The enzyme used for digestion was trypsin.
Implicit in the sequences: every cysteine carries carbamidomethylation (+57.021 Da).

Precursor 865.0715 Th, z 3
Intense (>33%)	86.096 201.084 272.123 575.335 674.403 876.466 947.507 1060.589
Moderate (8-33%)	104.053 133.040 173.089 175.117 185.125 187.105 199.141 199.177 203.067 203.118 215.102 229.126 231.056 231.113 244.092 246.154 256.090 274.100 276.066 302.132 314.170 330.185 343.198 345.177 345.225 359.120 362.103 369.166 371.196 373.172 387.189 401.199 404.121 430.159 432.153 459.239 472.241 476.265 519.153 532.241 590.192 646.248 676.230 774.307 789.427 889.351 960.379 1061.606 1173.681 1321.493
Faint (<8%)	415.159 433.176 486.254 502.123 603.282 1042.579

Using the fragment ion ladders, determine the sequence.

For precursor m/z 865.0715 and charge 3+: neutral mass 2592.193 Da.

y ions, from the C-terminus, starting at water plus a proton (19.018):
y1 175.117: +156.099 = R
y2 246.154: +71.037 = A
y3 345.225: +99.071 = V
y4 476.265: +131.040 = M
y5 575.335: +99.070 = V
y6 674.403: +99.068 = V
y7 789.427: +115.024 = D
y8 876.466: +87.039 = S
y9 947.507: +71.041 = A
y10 1060.589: +113.082 = L/I
y11 1173.681: +113.092 = L/I
Whole peptide (MH+) minus the last y ion: 1419.52 = a gap that this step does not resolve

Starting from a proton (1.007), the b series reads from the N-terminus:
b2 201.084: +200.077 = a mass that would fit A + E
b3 272.123: +71.039 = A
b4 371.196: +99.073 = V
b6 646.248: +275.052 = a mass that would fit C(+57.02) + D
b7 774.307: +128.059 = Q
b8 889.351: +115.044 = D
b9 960.379: +71.028 = A

Between the cleavages of b 960.379 and y 1173.681, by the precursor mass: 460.15 = a gap that this step does not resolve

Partial sequence: [200.077 Da]AV[275.052 Da]QDA[460.15 Da]LLASDVVMVAR. Mass does not tell L from I, so L stands for either.

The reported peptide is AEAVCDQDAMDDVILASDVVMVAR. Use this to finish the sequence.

200.077 = AE (calculated 200.080)
275.052 = C[Carbamidomethyl]D (calculated 275.058)
460.15 = MDDV (calculated 460.163)
Whole peptide: calculated 2592.187 Da, measured 2592.193.

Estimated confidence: 99%
Matched peaks: 86.096 immonium L/I | 104.053 immonium M | 133.040 immonium C(cam) | 173.089 a2+ | 175.117 y1+ | 185.125 internal LA | 187.105 internal DV-CO | 199.141 internal VV | 201.084 b2+ | 203.067 internal SD | 203.118 internal VM-CO | 215.102 internal DV | 229.126 y2-NH3+ | 231.113 internal VM | 244.092 internal DQ | 246.154 y2+ | 256.090 internal ASD-H2O | 272.123 b3+ | 274.100 internal ASD | 276.066 internal CD | 302.132 internal SDV | 314.170 internal DVV | 330.185 internal VVM | 343.198 a4+ | 345.225 y3+ | 359.120 internal DQD | 362.103 internal MDD | 371.196 b4+ | 373.172 internal ASDV | 387.189 internal LASD | 401.199 internal SDVV | 404.121 internal CDQ | 430.159 internal DQDA | 459.239 y4-NH3+ | 476.265 y4+ | 519.153 internal CDQD | 575.335 y5+ | 646.248 b6+ | 674.403 y6+ | 774.307 b7+ | 789.427 y7+ | 876.466 y8+ | 889.351 b8+ | 947.507 y9+ | 960.379 b9+ | 1042.579 y10-H2O+ | 1060.589 y10+ | 1061.606 y10+ M+1 | 1173.681 y11+ | 1321.493 b12+